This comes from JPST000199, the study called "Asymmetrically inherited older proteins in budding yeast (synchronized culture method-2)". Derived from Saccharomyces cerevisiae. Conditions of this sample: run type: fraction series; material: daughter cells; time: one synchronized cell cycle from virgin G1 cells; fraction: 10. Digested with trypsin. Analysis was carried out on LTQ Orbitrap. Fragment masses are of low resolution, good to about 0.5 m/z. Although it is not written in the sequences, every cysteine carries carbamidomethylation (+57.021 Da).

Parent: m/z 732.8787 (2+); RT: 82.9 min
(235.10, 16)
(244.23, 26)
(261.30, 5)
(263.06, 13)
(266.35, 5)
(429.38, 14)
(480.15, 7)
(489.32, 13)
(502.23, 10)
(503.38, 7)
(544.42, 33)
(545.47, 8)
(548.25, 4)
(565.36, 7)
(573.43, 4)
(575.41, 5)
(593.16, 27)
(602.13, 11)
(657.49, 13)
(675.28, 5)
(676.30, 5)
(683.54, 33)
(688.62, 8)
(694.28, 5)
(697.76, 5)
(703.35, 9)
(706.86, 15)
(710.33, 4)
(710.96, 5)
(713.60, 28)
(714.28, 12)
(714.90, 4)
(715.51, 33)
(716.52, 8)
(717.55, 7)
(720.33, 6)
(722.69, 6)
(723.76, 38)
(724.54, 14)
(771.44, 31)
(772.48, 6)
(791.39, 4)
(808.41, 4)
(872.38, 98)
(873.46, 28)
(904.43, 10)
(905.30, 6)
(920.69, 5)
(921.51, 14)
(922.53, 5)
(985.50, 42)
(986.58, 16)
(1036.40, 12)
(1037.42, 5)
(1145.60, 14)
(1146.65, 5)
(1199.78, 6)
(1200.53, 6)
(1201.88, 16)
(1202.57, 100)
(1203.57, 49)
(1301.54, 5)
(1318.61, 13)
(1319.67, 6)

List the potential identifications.
  VYGCITNIDYLK[+6.0201] (99%)

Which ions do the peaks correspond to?
235.10 = a2; 263.06 = b2; 266.35 = y2; 429.38 = y3; 480.15 = b4; 544.42 = y4; 545.47 = y4 isotope; 565.36 = a5; 573.43 = y9²⁺; 575.41 = b5-H2O; 593.16 = b5; 602.13 = y10²⁺; 657.49 = y5; 676.30 = b6-H2O; 683.54 = y11²⁺; 694.28 = b6; 723.76 = precursor-H2O²⁺; 771.44 = y6; 772.48 = y6 isotope; 791.39 = b7-NH3; 808.41 = b7; 872.38 = y7; 873.46 = y7 isotope; 904.43 = b8-NH3; 905.30 = b8-NH3 isotope; 921.51 = b8; 922.53 = b8 isotope; 985.50 = y8; 986.58 = y8 isotope; 1036.40 = b9; 1037.42 = b9 isotope; 1145.60 = y9; 1146.65 = y9 isotope; 1199.78 = b10; 1202.57 = y10; 1203.57 = y10 isotope

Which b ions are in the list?
b2, b4, b5, b6, b7, b8, b9 and b10.

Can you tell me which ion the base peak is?
The peak at m/z 1202.57 comes from y10, that is, the last 10 residues (GCITNIDYLK), charge 1+.